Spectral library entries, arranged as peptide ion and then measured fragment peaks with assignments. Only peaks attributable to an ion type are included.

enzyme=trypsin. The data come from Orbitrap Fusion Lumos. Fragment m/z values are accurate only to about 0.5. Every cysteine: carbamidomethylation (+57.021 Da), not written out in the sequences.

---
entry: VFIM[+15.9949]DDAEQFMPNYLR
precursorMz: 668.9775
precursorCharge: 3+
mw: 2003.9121
mzs: [104.13, 120.14, 136.13, 175.16, 219.25, 229.20, 247.17, 331.82, 360.31, 469.33, 507.34, 565.27, 645.37, 662.35, 663.34, 737.34, 793.42, 794.42, 808.35, 809.31, 937.40, 940.46, 941.51, 1065.42]
intensities: [10, 56, 15, 10, 6, 6, 9, 22, 6, 8, 8, 8, 8, 100, 41, 7, 19, 10, 11, 7, 7, 16, 10, 6]
assignment: ["imm. M", "imm. F", "imm. Y", "y1", "a2", "b2-H2O", "b2", "y5 2+", "b3", "b8 2+", "b4", "y4", "y5-NH3", "y5", "y5 M+1", "b6", "y6", "y6 M+1", "b7", "b7 M+1", "b8", "y7", "y7 M+1", "b9"]
Confidence: 0.99

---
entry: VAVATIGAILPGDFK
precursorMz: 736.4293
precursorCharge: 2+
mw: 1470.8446
mzs: [143.08, 171.17, 242.22, 270.15, 294.18, 313.34, 341.25, 414.29, 424.29, 442.30, 466.36, 537.42, 545.33, 563.30, 566.48, 665.43, 676.37, 789.47, 860.56, 917.55, 918.60, 1030.60, 1131.67, 1202.69]
intensities: [11, 28, 13, 24, 11, 4, 7, 4, 24, 7, 7, 8, 6, 100, 4, 4, 23, 10, 10, 58, 4, 15, 12, 7]
assignment: ["a2", "b2", "a3", "b3", "y2", "a4", "b4", "a5", "b5-H2O", "b5", "y4", "b6-H2O", "y5-H2O", "y5", "y11 2+", "b8-H2O", "y6", "y7", "y8", "y9", "y9 M+1", "y10", "y11", "y12"]
Confidence: 0.99

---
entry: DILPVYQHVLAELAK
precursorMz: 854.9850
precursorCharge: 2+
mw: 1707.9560
mzs: [129.21, 136.09, 147.20, 200.37, 201.20, 218.24, 229.18, 331.24, 342.24, 439.24, 531.28, 586.28, 644.41, 684.36, 880.53, 1171.58]
intensities: [22, 21, 22, 13, 86, 22, 100, 13, 21, 13, 14, 15, 18, 30, 20, 14]
assignment: ["y1-H2O", "imm. Y", "y1", "y2-H2O", "a2", "y2", "b2", "y3", "b3", "b4", "y5", "y10 2+", "y6", "y12 2+ or b6-NH3", "y8", "y10"]
Confidence: 0.99